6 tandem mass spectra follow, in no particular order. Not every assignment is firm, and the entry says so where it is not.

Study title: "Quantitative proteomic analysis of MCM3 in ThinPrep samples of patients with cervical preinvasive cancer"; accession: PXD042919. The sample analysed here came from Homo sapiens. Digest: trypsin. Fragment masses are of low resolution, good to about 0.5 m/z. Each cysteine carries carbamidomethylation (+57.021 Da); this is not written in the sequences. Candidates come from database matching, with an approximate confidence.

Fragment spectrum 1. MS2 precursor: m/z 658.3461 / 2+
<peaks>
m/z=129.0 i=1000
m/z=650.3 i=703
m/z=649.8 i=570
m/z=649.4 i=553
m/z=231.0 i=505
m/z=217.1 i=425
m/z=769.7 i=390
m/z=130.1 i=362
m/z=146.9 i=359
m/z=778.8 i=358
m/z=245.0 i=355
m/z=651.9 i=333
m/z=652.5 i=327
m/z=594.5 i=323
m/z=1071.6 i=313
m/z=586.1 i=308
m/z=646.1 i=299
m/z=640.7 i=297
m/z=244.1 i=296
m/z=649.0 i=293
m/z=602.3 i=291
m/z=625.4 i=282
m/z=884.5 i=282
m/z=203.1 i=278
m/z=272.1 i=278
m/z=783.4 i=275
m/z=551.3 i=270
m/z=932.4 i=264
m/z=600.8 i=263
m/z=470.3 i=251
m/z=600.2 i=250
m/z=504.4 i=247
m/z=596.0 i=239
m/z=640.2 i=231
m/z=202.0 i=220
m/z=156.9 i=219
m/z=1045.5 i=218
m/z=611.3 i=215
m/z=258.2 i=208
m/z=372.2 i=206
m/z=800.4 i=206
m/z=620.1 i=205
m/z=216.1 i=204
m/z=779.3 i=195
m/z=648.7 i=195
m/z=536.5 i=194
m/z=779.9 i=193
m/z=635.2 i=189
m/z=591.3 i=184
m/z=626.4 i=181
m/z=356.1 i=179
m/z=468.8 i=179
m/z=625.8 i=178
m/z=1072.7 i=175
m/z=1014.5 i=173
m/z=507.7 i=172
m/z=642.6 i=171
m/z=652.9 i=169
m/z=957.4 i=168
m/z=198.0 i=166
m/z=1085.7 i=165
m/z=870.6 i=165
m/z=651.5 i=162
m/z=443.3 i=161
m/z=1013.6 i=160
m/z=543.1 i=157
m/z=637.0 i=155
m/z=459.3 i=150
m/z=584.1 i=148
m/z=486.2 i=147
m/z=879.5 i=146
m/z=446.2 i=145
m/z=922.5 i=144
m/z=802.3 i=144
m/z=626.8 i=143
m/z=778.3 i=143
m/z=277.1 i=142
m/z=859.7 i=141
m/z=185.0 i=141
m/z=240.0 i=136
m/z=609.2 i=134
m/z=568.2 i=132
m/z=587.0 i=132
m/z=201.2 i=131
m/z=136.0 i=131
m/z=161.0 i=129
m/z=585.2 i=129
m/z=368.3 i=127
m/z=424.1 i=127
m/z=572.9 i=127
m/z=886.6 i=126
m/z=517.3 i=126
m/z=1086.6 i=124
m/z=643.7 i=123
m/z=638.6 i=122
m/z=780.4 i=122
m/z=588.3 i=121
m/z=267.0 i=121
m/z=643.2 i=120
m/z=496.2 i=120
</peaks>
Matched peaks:
129.0: y1-H2O
146.9: y1
217.1: a2
244.1: y2
245.0: b2
372.2: y3
443.3: y4
446.2: b4
496.2: y5-H2O
611.3: y6
649.4: p-H2O^2+
650.3: p-NH3^2+
769.7: y8
802.3: b8
870.6: y9
957.4: y10
1071.6: y11
1072.7: y11 M+1
Proposed sequence: TE(me)NSTSAPAAKPK
ID confidence: 0.80

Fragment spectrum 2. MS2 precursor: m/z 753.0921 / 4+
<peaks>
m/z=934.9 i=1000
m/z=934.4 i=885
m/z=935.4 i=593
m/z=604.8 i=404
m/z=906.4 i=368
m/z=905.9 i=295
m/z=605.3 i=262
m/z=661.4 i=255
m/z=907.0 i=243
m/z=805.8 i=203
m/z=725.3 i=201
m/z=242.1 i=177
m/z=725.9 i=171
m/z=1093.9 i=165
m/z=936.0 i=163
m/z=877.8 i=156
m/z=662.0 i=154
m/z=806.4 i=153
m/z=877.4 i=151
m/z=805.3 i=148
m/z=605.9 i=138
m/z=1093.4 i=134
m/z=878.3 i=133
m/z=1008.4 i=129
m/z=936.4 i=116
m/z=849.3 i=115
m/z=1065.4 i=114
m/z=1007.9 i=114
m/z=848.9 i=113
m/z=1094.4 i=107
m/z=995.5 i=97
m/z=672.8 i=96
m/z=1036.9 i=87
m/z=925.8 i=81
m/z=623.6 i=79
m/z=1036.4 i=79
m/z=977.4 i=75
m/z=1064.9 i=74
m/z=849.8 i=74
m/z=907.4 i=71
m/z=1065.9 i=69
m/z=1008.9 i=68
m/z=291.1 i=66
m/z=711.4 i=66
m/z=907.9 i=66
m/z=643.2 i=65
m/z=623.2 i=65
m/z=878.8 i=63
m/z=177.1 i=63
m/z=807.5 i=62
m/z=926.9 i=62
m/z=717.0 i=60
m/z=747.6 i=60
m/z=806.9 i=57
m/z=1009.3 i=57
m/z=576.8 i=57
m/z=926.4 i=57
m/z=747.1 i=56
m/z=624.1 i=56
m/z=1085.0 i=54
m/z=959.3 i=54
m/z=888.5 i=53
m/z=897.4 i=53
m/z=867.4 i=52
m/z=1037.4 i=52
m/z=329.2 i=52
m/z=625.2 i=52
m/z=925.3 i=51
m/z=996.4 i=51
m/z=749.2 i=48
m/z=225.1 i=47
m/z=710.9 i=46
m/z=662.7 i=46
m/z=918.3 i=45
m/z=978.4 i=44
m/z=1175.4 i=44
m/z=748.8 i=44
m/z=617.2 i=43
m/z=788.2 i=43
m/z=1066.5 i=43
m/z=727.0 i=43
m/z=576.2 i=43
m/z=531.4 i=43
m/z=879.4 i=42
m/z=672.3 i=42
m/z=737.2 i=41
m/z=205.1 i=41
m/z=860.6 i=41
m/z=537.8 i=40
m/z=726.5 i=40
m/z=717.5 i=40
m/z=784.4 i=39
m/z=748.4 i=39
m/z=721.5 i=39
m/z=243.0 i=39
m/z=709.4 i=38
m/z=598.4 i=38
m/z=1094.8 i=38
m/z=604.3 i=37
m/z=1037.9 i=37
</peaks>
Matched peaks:
225.1: b2-NH3
242.1: b2
329.2: b3
661.4: b7
711.4: y6
725.3: y14^2+
805.8: y15^2+
806.4: b8-H2O
848.9: y16^2+
867.4: y8
877.8: y17^2+
906.4: y18^2+
934.9: y19^2+
995.5: b11
996.4: b11 M+1
1008.4: y20^2+
1036.9: y21^2+
1065.4: y22^2+
1093.9: y23^2+
Proposed sequence: LQSSSASYGGGFGGGSCQLGGGR(me)GVSTCSTR
ID confidence: 0.85
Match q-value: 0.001 | Residues the ladder does not order: L1-Q2, S4-S7, Q18-R23, G24-V25, S26-R31

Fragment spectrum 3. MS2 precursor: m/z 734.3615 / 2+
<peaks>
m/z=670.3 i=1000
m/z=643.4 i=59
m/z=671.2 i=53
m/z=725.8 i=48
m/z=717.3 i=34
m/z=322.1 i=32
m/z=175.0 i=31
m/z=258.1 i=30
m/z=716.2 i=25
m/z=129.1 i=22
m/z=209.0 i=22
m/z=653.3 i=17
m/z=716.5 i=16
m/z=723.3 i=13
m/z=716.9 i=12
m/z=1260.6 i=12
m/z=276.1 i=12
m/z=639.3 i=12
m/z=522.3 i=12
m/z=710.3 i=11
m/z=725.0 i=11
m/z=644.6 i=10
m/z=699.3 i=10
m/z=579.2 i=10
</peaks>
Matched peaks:
129.1: a1
175.0: y1
258.1: b2
322.1: y2
639.3: b6
Proposed sequence: RTGPLNFVTCM(ox)R
ID confidence: 0.20
Other candidates: QEERLQE(me)QHEK (0.10)

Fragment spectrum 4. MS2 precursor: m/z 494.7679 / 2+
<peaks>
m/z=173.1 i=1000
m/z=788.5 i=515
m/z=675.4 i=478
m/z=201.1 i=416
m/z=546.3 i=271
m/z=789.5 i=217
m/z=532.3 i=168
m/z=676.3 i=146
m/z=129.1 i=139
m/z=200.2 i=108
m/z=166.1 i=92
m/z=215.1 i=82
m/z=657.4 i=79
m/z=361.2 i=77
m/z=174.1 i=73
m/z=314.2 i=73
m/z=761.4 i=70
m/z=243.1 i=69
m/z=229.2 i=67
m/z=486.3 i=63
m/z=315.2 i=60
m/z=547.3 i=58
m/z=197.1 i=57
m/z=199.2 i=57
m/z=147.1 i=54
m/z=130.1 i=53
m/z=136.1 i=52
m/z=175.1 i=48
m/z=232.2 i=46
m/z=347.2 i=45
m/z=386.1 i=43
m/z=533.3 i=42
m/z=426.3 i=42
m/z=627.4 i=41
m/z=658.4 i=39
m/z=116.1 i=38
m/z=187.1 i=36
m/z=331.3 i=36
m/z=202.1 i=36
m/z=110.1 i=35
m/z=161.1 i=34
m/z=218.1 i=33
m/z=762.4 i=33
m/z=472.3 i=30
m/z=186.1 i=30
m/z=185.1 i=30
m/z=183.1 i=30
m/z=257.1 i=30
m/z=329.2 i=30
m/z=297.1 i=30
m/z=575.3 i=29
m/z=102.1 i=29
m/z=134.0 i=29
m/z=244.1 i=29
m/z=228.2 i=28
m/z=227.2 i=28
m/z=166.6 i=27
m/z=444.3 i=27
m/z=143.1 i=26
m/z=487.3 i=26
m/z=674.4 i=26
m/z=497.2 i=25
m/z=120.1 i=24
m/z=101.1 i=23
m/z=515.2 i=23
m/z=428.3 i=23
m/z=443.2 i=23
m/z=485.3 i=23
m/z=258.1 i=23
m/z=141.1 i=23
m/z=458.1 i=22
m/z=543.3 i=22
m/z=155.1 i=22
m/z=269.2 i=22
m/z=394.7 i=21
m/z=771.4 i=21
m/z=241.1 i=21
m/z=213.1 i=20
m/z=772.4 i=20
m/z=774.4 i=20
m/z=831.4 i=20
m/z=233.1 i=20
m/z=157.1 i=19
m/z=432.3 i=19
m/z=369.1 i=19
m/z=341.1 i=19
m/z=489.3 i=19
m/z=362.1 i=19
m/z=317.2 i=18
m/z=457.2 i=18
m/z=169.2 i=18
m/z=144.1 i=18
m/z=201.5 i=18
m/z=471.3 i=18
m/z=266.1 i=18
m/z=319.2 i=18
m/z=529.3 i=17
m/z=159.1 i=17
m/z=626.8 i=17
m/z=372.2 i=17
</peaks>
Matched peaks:
129.1: y1-H2O
147.1: y1
173.1: a2
183.1: b2-H2O
200.2: y2-H2O
201.1: b2
218.1: y2
314.2: b3
347.2: y3
457.2: b4
515.2: y5-NH3
532.3: y5
533.3: y5 M+1
657.4: y6-H2O
675.4: y6
676.3: y6 M+1
788.5: y7
789.5: y7 M+1
Proposed sequence: SLLE(me)NAEAK
ID confidence: 0.55
Other candidates: SLLENAE(me)AK (0.25)

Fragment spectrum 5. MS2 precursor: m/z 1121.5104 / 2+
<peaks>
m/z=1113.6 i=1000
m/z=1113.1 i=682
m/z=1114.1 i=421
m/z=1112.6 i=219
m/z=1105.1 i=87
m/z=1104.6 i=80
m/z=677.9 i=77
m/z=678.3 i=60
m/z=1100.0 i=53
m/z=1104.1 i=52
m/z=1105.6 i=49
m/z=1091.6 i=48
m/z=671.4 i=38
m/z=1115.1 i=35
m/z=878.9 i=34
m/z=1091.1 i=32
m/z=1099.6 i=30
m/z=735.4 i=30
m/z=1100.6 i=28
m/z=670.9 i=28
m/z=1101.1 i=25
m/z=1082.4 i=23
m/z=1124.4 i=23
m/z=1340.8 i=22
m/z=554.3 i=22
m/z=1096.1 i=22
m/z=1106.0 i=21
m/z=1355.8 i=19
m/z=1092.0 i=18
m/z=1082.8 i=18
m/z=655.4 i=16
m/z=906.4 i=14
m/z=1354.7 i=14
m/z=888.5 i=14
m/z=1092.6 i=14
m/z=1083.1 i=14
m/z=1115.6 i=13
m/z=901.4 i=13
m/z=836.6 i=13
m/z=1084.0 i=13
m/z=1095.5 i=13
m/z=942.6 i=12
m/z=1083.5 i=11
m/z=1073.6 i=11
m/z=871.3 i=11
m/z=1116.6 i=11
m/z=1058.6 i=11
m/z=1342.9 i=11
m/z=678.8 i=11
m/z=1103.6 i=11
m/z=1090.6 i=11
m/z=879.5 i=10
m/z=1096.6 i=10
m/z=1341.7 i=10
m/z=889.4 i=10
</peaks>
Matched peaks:
554.3: y5
677.9: y12^2+
735.4: y13^2+
1340.8: b12-NH3
1341.7: b12-NH3 M+1
Proposed sequence: QTQEATNDQNR(me)GTETHGQGR
ID confidence: 0.25
Other candidates: QTQEATNDQNRGTE(me)THGQGR (0.10)

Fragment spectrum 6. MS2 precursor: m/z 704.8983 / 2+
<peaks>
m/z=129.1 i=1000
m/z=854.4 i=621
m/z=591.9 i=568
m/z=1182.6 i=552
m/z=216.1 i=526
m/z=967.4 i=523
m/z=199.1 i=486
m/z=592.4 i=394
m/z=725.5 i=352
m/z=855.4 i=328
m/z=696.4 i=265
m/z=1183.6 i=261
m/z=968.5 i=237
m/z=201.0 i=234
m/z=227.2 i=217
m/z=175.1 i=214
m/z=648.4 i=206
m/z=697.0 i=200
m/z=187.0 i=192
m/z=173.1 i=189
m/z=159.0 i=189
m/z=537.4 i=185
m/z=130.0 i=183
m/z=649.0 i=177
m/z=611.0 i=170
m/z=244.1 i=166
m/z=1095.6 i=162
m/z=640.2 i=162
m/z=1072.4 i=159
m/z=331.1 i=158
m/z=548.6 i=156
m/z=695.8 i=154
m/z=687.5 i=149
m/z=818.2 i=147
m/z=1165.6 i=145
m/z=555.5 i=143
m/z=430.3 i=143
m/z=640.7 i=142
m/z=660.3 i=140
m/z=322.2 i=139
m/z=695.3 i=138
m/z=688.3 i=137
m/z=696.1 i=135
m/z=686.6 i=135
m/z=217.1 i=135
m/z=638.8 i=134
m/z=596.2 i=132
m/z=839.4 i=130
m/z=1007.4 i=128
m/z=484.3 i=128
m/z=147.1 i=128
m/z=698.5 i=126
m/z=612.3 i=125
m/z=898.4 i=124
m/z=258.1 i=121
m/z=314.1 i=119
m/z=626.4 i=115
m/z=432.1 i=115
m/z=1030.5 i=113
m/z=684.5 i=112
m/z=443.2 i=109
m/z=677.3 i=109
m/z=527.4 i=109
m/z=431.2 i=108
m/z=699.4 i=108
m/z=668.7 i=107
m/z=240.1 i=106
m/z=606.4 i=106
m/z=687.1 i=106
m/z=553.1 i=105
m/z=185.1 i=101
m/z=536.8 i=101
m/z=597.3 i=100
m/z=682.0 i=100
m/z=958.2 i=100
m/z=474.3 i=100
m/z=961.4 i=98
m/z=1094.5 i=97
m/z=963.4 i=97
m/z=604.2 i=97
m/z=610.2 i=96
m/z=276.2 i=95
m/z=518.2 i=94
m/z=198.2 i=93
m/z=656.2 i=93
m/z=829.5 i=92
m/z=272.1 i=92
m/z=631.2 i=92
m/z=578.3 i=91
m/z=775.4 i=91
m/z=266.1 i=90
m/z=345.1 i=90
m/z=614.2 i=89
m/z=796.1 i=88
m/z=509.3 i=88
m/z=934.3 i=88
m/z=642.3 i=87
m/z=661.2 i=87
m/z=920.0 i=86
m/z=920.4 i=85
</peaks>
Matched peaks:
175.1: y1
199.1: a2
227.2: b2
314.1: b3 or y3-NH3
331.1: y3
474.3: y4
484.3: y8^2+
527.4: a5
537.4: b5-H2O
555.5: b5
591.9: y10^2+
648.4: y11^2+
684.5: b6
695.8: p-H2O^2+
725.5: y6
854.4: y7
855.4: y7 M+1
967.4: y8
968.5: y8 M+1
1095.6: y9
1165.6: y10-NH3
1182.6: y10
1183.6: y10 M+1
Proposed sequence: IISKIENHE(me)GVR
ID confidence: 0.85
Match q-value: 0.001 | Residues the ladder does not order: N7-H8, G10-V11